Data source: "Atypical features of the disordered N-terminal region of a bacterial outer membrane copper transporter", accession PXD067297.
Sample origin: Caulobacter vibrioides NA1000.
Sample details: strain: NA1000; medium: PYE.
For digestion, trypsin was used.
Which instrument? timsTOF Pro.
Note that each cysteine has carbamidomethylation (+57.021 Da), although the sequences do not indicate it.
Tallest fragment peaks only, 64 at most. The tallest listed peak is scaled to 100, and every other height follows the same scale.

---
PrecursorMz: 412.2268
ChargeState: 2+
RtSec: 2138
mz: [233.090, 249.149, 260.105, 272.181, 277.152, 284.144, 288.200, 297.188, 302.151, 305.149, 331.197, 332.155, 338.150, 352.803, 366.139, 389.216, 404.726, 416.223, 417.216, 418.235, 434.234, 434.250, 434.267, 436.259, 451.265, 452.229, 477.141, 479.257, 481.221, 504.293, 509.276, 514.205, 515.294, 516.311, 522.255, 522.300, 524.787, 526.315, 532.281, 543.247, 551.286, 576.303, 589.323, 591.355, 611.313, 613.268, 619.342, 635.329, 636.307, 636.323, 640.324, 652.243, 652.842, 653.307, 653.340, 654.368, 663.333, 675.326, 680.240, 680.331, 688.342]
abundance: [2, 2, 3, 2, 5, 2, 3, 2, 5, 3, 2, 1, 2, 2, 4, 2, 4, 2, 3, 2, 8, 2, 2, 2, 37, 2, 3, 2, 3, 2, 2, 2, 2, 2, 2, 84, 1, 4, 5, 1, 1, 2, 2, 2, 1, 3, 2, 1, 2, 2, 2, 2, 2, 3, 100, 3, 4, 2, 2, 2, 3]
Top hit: GLMAYLR (0.95)
Elemental formula: C37H62N10O9S | Theoretical neutral mass: 822.4422 Da | Matched intensity: 68% | Bonds covered: 4 of 6 | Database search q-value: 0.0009 | Protein match: N-acyl-D-glucosamine 2-epimerase (CCNA_03732, A0A0H3CCZ1) | Measured neutral mass: 822.439 Da | Cleavage: one end was not made by the enzyme | Order not shown by the fragments: G1-L2, L6-R7
Annotated peaks: [(277.152, "int YL"), (284.144, "b3-H2O"), (288.200, "y2"), (302.151, "b3"), (434.234, "y3-NH3"), (451.265, "y3"), (504.293, "y4-H2O"), (522.300, "y4"), (636.307, "y5-NH3"), (653.340, "y5")]